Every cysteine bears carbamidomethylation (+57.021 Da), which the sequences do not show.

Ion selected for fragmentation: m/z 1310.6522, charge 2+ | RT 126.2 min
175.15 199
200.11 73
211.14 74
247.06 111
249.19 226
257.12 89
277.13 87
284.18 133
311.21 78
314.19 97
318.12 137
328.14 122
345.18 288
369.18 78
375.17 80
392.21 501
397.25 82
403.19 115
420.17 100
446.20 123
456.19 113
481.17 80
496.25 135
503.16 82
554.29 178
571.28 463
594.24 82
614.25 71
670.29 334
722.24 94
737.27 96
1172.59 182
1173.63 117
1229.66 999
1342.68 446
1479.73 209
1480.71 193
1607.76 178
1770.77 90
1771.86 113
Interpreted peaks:
y1	175.15
y3	345.18
y5	571.28
y6	670.29
y10	1172.59
y11	1229.66
y12	1342.68
y13	1479.73
y14	1607.76
y15	1770.77
b2	277.13
b3	392.21
b5	594.24
b6	722.24
y3-17	328.14
y4-18	456.19
y5-17	554.29
b3-17	375.17
a2	249.19
y10 13C	1173.63
y13 13C	1480.71
y15 13C	1771.86
Suggested sequence: YLDMAQQYQHLGPLYEVPEGLR
Assignment confidence: 99%
Chemical formula: C119H178N30O35S
Theoretical neutral mass: 2619.2792 Da
Bond coverage: 14 of 21
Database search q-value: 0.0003
Source protein: Fatty acid oxidation complex subunit alpha (fadB, Q8X8I2)
Measured neutral mass: 2619.290 Da
Residues whose order the peaks leave open: Y1-L2, M4-A5, P13-E16, P18-E19, G20-L21

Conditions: Organism(s): Escherichia coli. Sample details: material: cells. The digesting enzyme was trypsin. Source instrument: Orbitrap Fusion Lumos. MS2 resolution: low (0.5 m/z tolerance).